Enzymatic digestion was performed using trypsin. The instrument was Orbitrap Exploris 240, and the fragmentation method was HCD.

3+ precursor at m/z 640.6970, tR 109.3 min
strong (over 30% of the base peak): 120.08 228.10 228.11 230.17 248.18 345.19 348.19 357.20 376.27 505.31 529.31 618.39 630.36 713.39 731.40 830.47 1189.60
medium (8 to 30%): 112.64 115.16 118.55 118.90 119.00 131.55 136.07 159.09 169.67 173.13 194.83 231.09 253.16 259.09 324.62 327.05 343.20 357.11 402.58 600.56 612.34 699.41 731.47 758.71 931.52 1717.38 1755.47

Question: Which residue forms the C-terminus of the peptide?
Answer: Lysine, i.e. K.

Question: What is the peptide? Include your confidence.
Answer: (tmt)-N(deam)LATTVTEEILEK(tmt)
Probability correct: 99%

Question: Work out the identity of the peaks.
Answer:
376.27  y1
505.31  y2
253.16  y2++
618.39  y3
731.47  y4
345.19  b1
529.31  b3
630.36  b4
731.40  b5
830.47  b6
931.52  b7
1189.60  b9
612.34  b4-H2O
713.39  b5-H2O
231.09  TE internal
259.09  EE internal
230.17  tag ion

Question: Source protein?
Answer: Heterogeneous nuclear ribonucleoprotein Q (Hnrnpr, Q8VHM5), residues 347 to 359.

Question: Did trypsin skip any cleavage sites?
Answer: The peptide contains none.

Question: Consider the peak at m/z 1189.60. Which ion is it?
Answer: m/z 1189.60 is identified as b9, representing the first 9 residues (NLATTVTEE), charge 1+.

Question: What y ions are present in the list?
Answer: y1, y2, y3 and y4.